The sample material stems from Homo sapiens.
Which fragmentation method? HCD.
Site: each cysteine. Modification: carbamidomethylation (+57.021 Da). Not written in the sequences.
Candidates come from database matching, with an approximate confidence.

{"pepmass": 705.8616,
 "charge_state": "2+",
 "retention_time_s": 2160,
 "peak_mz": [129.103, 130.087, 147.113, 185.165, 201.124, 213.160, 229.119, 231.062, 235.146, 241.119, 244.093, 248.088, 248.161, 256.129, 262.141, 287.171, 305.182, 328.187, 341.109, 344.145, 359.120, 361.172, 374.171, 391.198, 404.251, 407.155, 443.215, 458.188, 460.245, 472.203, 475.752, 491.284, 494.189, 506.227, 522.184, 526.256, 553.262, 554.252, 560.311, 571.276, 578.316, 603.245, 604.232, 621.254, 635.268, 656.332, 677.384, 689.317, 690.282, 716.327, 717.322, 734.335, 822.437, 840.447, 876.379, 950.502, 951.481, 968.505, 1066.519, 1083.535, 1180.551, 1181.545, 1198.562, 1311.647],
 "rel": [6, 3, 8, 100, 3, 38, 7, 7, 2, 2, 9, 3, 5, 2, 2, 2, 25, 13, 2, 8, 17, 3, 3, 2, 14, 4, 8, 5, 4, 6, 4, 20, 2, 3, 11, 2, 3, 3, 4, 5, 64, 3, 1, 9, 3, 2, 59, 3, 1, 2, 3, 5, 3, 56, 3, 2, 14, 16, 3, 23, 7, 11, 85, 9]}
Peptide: VLDDQYVSSVGTK
Match probability: 0.99
PTMs: none
Molecular formula: C61H99N15O23
Calculated mass: 1409.7038 Da
Intensity explained: 92%
Bond coverage: 12 of 12
Species: Homo sapiens
Precursor neutral mass: 1409.709 Da
Peak identities: y(1)-H2O (129.103), y(1)-NH3 (130.087), y(1) (147.113), a(2) (185.165), internal LD-CO (201.124), b(2) (213.160), internal LD (229.119), internal DD (231.062), internal DQ (244.093), y(2) (248.161), y(3)-H2O (287.171), y(3) (305.182), b(3) (328.187), internal LDD (344.145), internal DDQ (359.120), internal QYV (391.198), y(4) (404.251), internal DQY (407.155), b(4) (443.215), internal LDDQ (472.203), y(9)-H2O^2 (475.752), y(5) (491.284), internal DQYV (506.227), internal DDQY (522.184), b(5)-H2O (553.262), b(5)-NH3 (554.252), y(6)-H2O (560.311), b(5) (571.276), y(6) (578.316), y(12)^2 (656.332), y(7) (677.384), b(6)-H2O (716.327), b(6) (734.335), y(8)-H2O (822.437), y(8) (840.447), y(9)-H2O (950.502), y(9)-NH3 (951.481), y(9) (968.505), y(10) (1083.535), y(11)-H2O (1180.551), y(11)-NH3 (1181.545), y(11) (1198.562), y(12) (1311.647)